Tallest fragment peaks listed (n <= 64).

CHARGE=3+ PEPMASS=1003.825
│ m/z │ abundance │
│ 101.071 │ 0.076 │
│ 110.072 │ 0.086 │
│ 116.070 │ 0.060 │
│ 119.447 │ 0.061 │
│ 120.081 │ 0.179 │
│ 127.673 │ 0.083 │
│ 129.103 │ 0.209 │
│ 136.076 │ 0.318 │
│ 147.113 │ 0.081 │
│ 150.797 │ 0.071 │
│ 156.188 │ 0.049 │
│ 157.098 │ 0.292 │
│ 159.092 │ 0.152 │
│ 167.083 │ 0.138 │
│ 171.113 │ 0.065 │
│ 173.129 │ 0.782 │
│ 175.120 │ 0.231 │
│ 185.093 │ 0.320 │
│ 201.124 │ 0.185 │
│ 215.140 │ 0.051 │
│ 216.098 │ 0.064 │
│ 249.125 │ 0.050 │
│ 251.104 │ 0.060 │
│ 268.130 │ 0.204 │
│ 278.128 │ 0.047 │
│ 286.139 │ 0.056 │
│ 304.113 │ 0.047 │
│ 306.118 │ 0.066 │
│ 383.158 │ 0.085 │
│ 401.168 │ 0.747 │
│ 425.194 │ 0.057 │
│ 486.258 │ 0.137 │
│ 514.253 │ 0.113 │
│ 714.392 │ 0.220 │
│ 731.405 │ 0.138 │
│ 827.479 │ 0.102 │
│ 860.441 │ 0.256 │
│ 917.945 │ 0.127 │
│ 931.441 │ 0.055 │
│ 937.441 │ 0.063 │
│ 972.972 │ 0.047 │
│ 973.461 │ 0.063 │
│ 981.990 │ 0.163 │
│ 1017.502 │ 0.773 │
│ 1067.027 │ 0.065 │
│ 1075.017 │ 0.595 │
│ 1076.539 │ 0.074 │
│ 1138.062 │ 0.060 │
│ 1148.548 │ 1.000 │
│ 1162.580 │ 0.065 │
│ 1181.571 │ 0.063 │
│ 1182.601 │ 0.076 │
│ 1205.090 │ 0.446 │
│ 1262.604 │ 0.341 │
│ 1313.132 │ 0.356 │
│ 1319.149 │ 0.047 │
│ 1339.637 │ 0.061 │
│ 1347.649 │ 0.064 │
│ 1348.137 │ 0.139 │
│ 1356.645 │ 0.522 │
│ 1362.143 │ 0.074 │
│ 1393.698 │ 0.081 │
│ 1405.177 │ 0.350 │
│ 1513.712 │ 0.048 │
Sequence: SLPSTDIFDAQDEEYRESVLPSNVAAR
Estimated probability: 0.99
Other possibilities: none close
Elemental formula: C129H201N35O48
Share of listed intensity explained: 82%
Backbone bonds with an ion: 14 of 26
Specificity: one end was not made by the enzyme
Interpreted peaks: b20++ 1148.548, a2+ 173.129, y18++ 1017.502, internal PSTD 401.168, y19++ 1075.017, y24++ 1356.645, y21++ 1205.090, y23++ 1313.132, y25++ 1405.177, y22++ 1262.604, internal PS 185.093, immonium Y 136.076, internal PS-CO 157.098, y15++ 860.441, y1+ 175.120, y7+ 714.392, internal PST-H2O 268.130, b2+ 201.124, immonium F 120.081, y17++ 981.990, y24-NH3++ 1348.137, internal PS-H2O 167.083, y13++ 731.405, b5+ 486.258, y16++ 917.945, internal PSTDI 514.253, y8+ 827.479, immonium Q 101.071, internal VA 171.113, y24-H2O++ 1347.649, y17-NH3++ 973.461, internal PST 286.139, internal STD 304.113, y17-H2O++ 972.972

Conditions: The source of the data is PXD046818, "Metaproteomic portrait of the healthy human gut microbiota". Recorded for this sample: organism: human gut metagenome; material: feces; clinical group: healthy. The protease here was trypsin. Fragmentation was carried out by HCD, with orbitrap as the instrument.